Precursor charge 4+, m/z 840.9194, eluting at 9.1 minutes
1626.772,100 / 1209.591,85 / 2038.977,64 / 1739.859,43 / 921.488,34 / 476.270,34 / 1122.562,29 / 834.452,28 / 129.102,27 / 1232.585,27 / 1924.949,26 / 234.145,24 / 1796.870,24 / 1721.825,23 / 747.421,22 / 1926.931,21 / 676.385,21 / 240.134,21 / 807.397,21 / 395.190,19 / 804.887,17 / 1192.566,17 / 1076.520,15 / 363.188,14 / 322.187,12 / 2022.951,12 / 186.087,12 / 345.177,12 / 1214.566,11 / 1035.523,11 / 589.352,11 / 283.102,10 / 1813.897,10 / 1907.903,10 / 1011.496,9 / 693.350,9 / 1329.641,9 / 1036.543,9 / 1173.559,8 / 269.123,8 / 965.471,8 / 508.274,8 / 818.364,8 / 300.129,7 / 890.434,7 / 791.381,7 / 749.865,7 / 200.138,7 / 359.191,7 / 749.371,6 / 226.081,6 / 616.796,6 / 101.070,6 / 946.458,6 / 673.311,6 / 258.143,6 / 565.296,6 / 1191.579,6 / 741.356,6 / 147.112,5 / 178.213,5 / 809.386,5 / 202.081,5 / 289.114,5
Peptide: EKTGQEYKPGNPPAEIGQNISSNSSASILESK, confident, 99%
Chemical formula: C142H230N40O54; Cleavages seen: 23 of 31; Measured neutral mass: 3359.648 Da
Labelled peaks: 101.070 Q immonium, 129.102 y1-H2O+, 147.112 y1+, 186.087 GQ internal, 202.081 SN internal, 234.145 y2+, 240.134 b2-H2O+, 258.143 b2+, 269.123 PGN internal, 289.114 SSN internal, 300.129 GQN internal, 345.177 y3-H2O+, 359.191 b3+, 363.188 y3+, 395.190 PPAE internal, 476.270 y4+, 508.274 PPAEI internal, 565.296 PPAEIG internal, 589.352 y5+, 616.796 b11++, 673.311 b6+, 676.385 y6+, 747.421 y7+, 749.371 b14++, 804.887 b15-H2O++, 818.364 b7-H2O+, 834.452 y8+, 890.434 b17-NH3++, 921.488 y9+, 946.458 b8-H2O+, 1035.523 y10+, 1076.520 b20++, 1122.562 y11+, 1191.579 y12-H2O+, 1192.566 y12-NH3+, 1209.591 y12+, 1214.566 b11-H2O+, 1232.585 b11+, 1329.641 b12+, 1626.772 b15+, 1721.825 b16-H2O+, 1739.859 b16+, 1796.870 b17+, 1907.903 b18-NH3+, 1924.949 b18+, 2038.977 b19+

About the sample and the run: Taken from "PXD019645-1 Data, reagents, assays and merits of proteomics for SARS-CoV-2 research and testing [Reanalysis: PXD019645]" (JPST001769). The digest was prepared with trypsin. Instrument: Orbitrap Fusion Lumos.